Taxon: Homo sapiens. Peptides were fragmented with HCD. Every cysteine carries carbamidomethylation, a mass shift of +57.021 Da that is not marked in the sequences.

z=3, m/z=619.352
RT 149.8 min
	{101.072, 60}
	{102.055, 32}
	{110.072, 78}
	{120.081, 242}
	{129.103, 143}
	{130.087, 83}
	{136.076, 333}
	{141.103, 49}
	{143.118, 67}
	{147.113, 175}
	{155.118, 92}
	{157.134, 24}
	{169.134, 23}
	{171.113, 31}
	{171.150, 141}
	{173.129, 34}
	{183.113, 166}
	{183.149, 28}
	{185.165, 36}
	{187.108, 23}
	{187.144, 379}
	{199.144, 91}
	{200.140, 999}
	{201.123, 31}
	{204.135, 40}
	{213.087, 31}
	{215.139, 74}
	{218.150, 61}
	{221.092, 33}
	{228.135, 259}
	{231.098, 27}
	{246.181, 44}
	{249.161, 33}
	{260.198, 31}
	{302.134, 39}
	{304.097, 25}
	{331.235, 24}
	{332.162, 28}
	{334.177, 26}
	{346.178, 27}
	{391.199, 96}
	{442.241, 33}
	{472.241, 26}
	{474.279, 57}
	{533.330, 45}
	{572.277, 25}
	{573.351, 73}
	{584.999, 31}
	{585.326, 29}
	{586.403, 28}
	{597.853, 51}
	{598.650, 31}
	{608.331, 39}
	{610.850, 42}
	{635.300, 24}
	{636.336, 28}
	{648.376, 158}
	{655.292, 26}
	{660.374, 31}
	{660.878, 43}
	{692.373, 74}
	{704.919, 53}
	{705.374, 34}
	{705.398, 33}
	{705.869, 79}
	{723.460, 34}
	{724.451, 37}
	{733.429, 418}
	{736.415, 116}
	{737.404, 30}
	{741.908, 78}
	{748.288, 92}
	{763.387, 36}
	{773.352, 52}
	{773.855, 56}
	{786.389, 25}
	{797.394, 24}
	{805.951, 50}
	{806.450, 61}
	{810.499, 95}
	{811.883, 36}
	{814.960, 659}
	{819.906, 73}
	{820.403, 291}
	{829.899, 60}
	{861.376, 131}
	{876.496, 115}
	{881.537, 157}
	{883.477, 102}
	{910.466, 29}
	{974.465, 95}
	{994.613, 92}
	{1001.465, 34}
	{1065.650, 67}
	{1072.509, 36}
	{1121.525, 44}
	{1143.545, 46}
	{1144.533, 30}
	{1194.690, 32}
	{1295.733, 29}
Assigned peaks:
m/z 102.055: imm. E
m/z 110.072: imm. H
m/z 129.103: y1-H2O
m/z 130.087: y1-NH3
m/z 136.076: imm. Y
m/z 143.118: int(GL-CO)
m/z 147.113: y1
m/z 171.113: int(GL)
m/z 187.144: int(LT-CO)
m/z 200.140: a2
m/z 213.087: int(TE-H2O)
m/z 215.139: int(LT)
m/z 221.092: int(YG)
m/z 228.135: b2
m/z 231.098: int(TE)
m/z 246.181: y2
m/z 302.134: int(TEA)
m/z 334.177: int(LYG)
m/z 391.199: b3
m/z 533.330: y10++
m/z 586.403: y5
m/z 597.853: y11++
m/z 648.376: y12++
m/z 704.919: y13++
m/z 723.460: y6
m/z 733.429: y14++
m/z 806.450: y15-NH3++
m/z 810.499: y7
m/z 814.960: y15++
m/z 881.537: y8
m/z 994.613: y9
m/z 1065.650: y10
m/z 1194.690: y11
m/z 1295.733: y12
Top hit: NLYGLTEAIASHRALVK
Certainty: near certain, 99%
PTMs: none; Elemental formula: C83H138N24O24; Monoisotopic mass: 1855.0316 Da; Protein match: Lysosomal alpha-glucosidase (GAA, P10253); Organism: Homo sapiens; Order not shown by the fragments: N1-L2, R13-L15